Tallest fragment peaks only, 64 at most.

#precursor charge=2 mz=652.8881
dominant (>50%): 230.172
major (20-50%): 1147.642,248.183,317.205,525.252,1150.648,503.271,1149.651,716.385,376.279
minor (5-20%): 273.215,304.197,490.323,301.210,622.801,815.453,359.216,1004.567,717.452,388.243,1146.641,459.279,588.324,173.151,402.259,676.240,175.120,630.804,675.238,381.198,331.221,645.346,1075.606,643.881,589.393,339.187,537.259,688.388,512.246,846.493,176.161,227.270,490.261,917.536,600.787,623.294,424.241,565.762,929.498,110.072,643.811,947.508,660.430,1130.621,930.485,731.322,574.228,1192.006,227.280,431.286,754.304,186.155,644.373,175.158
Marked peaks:
376.279  y1 +K[TMT6plex]
490.323  y2 +N
589.393  y3 +V
660.430  y4 +A
717.452  y5 +G
846.493  y6 +E
917.536  y7 +A
1004.567  y8 +S
301.210  b1 +[TMT6plex]-A
388.243  b2 +S
459.279  b3 +A
588.324  b4 +E
645.346  b5 +G
716.385  b6 +A
815.453  b7 +V
929.498  b8 +N
273.215  a1
431.286  a3
688.388  a6
643.881  precursor-H2O²⁺
644.373  precursor-NH3²⁺
230.172  intact tag
Sequences that fit:
- [TMT6plex]-ASAEGAVNK[TMT6plex], 99%
Modifications: a TMT 6/10/11-plex tag on the N-terminus and a TMT 6/10/11-plex tag on K9
Elemental formula: C50[13C]8H99N13[15N]2O18
Protein: Formin-1 (FMN1, Q68DA7)
Location: 411-419
Protein's organism: Homo sapiens
Observed mass: 1303.762 Da
Peptide ends: one end was not made by the enzyme
Residues the ladder does not order: none

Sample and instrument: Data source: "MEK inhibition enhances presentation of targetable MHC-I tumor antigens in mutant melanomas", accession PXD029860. The sample was prepared from Homo sapiens. MHC-I peptide immunoprecipitation from melanoma cell lines treated with MEK inhibitors (binimetinib or trametinib), multiplexed quantitative LC-MS/MS on Orbitrap Q Exactive HF-X or Orbitrap Exploris 480. Proteins were digested with trypsin. Acquisition: HCD on Orbitrap Exploris 480.